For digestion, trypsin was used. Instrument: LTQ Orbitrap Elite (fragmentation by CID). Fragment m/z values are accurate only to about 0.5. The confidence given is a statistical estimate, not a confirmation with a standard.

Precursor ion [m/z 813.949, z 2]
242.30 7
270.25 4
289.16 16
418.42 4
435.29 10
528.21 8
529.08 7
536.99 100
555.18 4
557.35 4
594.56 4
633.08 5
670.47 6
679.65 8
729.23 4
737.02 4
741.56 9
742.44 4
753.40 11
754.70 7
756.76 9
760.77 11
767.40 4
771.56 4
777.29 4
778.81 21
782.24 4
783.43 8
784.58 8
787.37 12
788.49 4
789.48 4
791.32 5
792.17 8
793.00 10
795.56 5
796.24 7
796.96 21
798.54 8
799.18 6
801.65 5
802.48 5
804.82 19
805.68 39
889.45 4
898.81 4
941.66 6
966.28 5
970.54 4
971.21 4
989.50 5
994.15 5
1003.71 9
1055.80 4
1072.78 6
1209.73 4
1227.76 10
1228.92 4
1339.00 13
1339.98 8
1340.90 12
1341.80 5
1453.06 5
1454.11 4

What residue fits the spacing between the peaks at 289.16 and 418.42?
That is a gap of 129.26, so it matches glutamate (E) (residue mass 129.04).

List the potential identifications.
{"[Carbamidomethyl]-LVLGDNSLAIRENR": "probable, 85%", "another sequence or form": "outside chance, 15%"}

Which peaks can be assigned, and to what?
536.99	y9++
804.82	prec-H2O++
289.16	y2
1339.00	b12
1340.90	y12-NH3
1227.76	y11-NH3
756.76	b7
741.56	y6-NH3
679.65	y12++
242.30	a2
1072.78	y9
941.66	y8-NH3
1341.80	y12-NH3 iso1
1453.06	b13
270.25	b2
1228.92	y11-NH3 iso1
1454.11	b13 iso1
1055.80	y9-NH3
418.42	y3
729.23	y13++
1209.73	b11
594.56	y10++
742.44	y6-NH3 iso1

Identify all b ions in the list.
b2, b7, b11, b12 and b13.